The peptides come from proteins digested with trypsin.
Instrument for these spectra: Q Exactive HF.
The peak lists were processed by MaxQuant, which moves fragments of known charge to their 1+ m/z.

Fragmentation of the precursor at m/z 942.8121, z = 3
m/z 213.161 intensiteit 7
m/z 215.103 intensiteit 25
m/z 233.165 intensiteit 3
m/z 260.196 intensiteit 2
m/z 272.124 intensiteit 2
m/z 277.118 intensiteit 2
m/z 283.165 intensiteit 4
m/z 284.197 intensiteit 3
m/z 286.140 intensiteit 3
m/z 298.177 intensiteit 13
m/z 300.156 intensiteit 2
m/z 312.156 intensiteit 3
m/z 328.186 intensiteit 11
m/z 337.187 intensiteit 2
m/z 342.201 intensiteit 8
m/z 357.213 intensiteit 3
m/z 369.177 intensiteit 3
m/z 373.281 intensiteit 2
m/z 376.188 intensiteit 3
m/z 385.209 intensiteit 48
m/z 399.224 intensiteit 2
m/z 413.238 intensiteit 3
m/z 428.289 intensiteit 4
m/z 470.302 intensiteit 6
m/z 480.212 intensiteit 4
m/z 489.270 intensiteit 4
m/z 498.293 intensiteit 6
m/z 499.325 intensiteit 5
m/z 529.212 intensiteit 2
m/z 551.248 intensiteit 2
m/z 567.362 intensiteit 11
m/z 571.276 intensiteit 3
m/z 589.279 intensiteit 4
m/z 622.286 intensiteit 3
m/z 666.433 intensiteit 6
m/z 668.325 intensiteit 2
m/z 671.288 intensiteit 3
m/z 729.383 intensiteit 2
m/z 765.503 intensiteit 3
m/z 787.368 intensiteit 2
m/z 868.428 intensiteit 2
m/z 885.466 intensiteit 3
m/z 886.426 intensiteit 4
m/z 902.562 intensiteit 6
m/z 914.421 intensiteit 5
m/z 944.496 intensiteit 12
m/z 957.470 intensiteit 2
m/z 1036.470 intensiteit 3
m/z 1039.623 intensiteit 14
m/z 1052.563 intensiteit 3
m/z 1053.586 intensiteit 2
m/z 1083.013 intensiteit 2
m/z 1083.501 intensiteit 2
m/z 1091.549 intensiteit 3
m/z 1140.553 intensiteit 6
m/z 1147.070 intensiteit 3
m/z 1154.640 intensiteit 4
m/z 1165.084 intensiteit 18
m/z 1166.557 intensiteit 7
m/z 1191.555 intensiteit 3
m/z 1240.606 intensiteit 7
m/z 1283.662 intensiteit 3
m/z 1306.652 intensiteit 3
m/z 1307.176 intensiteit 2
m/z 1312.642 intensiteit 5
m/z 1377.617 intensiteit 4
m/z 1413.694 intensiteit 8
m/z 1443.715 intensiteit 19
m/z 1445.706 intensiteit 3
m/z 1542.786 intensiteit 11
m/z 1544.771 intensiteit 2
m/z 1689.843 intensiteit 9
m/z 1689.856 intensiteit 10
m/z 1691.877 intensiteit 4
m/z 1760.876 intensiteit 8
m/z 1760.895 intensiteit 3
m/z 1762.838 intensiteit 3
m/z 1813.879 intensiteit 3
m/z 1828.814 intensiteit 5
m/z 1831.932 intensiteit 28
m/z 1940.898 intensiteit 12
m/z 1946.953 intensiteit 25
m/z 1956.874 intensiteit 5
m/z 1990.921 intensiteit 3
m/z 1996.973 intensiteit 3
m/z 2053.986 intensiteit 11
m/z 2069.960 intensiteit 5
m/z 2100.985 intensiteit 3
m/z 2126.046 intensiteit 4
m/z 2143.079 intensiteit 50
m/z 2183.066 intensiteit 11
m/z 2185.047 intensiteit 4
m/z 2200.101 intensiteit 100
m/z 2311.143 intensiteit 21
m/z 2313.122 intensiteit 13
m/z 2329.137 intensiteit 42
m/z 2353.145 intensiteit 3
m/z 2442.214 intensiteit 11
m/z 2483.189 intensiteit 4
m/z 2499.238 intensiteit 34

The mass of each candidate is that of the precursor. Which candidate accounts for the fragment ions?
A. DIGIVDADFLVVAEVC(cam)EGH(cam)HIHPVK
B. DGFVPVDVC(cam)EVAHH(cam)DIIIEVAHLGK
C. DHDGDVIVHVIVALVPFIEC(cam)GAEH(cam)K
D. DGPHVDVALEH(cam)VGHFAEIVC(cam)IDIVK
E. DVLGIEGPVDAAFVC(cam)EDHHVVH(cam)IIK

Result: E, DVLGIEGPVDAAFVC(cam)EDHHVVH(cam)IIK. For the b and y ions, the match counts are 6 for A, 1 for B, 0 for C, 1 for D and 25 for E.

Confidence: 90%
Annotated peaks:
ion	m/z
internal-VL	213.161
b2	215.103
y2	260.196
internal-LGI	284.197
internal-VDA	286.140
internal-GIE	300.156
internal-PVD	312.156
b3	328.186
a4	357.213
internal-GPVD	369.177
y3	373.281
b4	385.209
internal-LGIE	413.238
b5	498.293
y4	567.362
y5	666.433
y6	765.503
y7	902.562
y8	1039.623
y19-18^2+	1091.549
y9	1154.640
y20^2+	1165.084
y23^2+	1306.652
y11	1443.715
y12	1542.786
y13	1689.856
y14	1760.895
y15	1831.932
y16	1946.953
y18-17	2126.046
y18	2143.079
y19-17	2183.066
y19	2200.101
y20-18	2311.143
y20	2329.137
y21	2442.214
y22	2499.238